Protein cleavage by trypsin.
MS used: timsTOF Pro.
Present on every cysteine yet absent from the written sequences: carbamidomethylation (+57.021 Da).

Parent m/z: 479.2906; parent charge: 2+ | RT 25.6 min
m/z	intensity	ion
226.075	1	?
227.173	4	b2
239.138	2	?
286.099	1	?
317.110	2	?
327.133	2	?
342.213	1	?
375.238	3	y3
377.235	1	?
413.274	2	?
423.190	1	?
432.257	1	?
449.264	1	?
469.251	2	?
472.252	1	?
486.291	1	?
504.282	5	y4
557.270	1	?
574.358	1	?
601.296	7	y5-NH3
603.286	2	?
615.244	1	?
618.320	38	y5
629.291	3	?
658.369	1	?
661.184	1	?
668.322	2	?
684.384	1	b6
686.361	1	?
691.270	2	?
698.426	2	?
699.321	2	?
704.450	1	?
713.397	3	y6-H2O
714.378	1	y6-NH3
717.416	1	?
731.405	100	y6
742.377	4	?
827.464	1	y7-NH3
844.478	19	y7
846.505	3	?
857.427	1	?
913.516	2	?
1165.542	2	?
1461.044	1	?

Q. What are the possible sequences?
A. IIINETVR
How sure: almost certain, 99%

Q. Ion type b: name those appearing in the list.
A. b2 and b6.

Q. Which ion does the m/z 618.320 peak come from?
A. Ion: y5. m/z: 618.320. Corresponds to the last 5 residues (NETVR), charge 1+.

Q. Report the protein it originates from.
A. DNA-binding response regulator (BKM63_09940, A0A1J7CK67), residues 123 to 130 (shared; other genes: 1).